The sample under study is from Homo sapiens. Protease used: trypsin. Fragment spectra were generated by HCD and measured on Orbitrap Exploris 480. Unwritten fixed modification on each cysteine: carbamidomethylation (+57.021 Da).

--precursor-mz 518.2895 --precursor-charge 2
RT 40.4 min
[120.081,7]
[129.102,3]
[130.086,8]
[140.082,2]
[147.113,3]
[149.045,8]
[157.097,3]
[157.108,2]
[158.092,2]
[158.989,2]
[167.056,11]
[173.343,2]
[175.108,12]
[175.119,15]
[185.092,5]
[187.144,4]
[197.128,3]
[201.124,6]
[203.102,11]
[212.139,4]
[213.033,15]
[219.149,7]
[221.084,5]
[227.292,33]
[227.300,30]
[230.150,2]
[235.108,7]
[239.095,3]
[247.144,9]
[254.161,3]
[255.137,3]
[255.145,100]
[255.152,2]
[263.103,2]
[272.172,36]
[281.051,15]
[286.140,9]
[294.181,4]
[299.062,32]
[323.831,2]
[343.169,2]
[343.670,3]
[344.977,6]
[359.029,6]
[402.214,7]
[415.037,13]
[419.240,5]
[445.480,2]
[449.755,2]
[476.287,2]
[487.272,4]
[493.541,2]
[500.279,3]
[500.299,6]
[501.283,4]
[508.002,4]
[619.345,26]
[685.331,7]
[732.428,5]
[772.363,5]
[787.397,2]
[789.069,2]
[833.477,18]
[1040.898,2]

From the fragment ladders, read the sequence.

From precursor m/z 518.2895 and charge 2+, the neutral mass comes to 1034.564 Da.

y ladder (C-terminus first), start = water + proton (19.018):
y1 147.113: +128.095 = K
y2 294.181: +147.068 = F
y? 619.345: +325.164 = a stretch of undetermined residues
y? 732.428: +113.083 = L/I
y? 833.477: +101.049 = T
MH+ exceeds the last y ion by 202.09, corresponding to a gap that fits A + M, or T + T (order open)

So far the sequence reads [202.09 Da]TL[325.164 Da]FK, with masses in place of the unread parts. Read L as L or I.

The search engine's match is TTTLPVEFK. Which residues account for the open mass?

Gap 202.09 -> TT (202.095)
Gap 325.164 -> PVE (325.164)
Peptide mass: 1034.565 Da (calculated).

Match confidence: high
Interpreted peaks: immonium F 120.081, y1-H2O+ 129.102, y1-NH3+ 130.086, y1+ 147.113, a2+ 175.108, b2-H2O+ 185.092, b2+ 203.102, b3-H2O+ 286.140, y2+ 294.181, y5+ 619.345, y6+ 732.428, y7+ 833.477